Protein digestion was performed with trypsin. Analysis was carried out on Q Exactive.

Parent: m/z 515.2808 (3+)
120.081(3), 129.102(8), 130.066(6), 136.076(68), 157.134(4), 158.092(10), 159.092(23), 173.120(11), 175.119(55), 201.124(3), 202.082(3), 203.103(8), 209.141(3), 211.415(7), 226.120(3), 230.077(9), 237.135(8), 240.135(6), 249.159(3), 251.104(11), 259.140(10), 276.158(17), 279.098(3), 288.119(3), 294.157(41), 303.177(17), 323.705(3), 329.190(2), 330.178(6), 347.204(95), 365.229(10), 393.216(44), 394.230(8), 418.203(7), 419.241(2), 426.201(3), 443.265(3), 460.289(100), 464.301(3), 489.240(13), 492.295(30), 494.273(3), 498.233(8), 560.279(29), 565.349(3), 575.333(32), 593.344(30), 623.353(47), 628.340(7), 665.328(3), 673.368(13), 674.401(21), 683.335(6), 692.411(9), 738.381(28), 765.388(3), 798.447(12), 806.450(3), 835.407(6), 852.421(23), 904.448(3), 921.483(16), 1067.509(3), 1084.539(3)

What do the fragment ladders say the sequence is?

Neutral precursor mass: 1542.821 Da, from m/z 515.2808 at charge 3+.

Reading from the C-terminal end, the y series starts at water plus a proton (19.018):
y1 175.119: +156.101 = R
y3 347.204: +172.085 = a gap that may be A + T (this step gives no order)
y4 460.289: +113.085 = L/I
y5 623.353: +163.064 = Y
y6 738.381: +115.028 = D
y7 852.421: +114.040 = N
The gap from the last y ion to the whole peptide (MH+) is 691.41, which corresponds to a stretch of undetermined residues

b-ion ladder, read starting at the N-terminus, from a single proton (1.007):
b 294.157: +293.150 = a gap that may be H + R (this step gives no order)
b 492.295: +198.138 = tentatively V + V
b 593.344: +101.049 = T
b 692.411: +99.067 = V
b 806.450: +114.039 = N
b 921.483: +115.033 = D
b 1084.539: +163.056 = Y

What the steps support is <gap 293.150><gap 198.138>TVNDYL<gap 172.085>R; they leave the rest open. Read L as L or I.

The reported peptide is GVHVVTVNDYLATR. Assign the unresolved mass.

293.150 = GVH (calculated 293.149)
198.138 = VV (calculated 198.137)
172.085 = AT (calculated 172.085)
The whole peptide comes to 1542.815 Da, against 1542.821 measured.

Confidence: 99%
Ion assignments: y4 460.29, y3 347.20, imm(Y) 136.08, y1 175.12, y5 623.35, b3 294.16, b6-H2O 575.33, b6 593.34, b5 492.30, y6 738.38, y7 852.42, b7-H2O 674.40, y5-H2O²⁺ 303.18, b9 921.48, int DY-CO 251.10, y2-NH3 259.14, y1-NH3 158.09, b7 692.41, int ND 230.08, a2 129.10, int VH 237.14, y7-NH3²⁺ 418.20, y3-NH3 330.18, y4-NH3 443.27, a5 464.30, int VT 201.12, b10 1084.54, a6 565.35, b10-NH3 1067.51, b8 806.45, int DY 279.10, b9-NH3 904.45, int VH-CO 209.14, int ND-CO 202.08, y3-H2O 329.19